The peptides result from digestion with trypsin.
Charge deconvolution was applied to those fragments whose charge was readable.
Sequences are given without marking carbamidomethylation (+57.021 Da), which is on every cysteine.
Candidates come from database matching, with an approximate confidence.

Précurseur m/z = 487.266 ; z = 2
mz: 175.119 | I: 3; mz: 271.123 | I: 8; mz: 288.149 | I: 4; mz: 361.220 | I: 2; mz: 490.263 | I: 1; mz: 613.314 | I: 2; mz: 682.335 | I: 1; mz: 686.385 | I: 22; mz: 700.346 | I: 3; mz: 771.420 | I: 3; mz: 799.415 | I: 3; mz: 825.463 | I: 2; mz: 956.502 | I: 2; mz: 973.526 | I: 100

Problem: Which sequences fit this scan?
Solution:
1) MRPVESVR - 99%

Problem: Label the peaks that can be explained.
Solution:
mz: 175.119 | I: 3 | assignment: y1; mz: 271.123 | I: 8 | assignment: b2-NH3; mz: 288.149 | I: 4 | assignment: b2; mz: 361.220 | I: 2 | assignment: y3; mz: 490.263 | I: 1 | assignment: y4; mz: 613.314 | I: 2 | assignment: b5; mz: 682.335 | I: 1 | assignment: b6-H2O; mz: 686.385 | I: 22 | assignment: y6; mz: 700.346 | I: 3 | assignment: b6; mz: 771.420 | I: 3 | assignment: a7; mz: 799.415 | I: 3 | assignment: b7; mz: 825.463 | I: 2 | assignment: y7-NH3; mz: 956.502 | I: 2 | assignment: unassigned; mz: 973.526 | I: 100 | assignment: precursor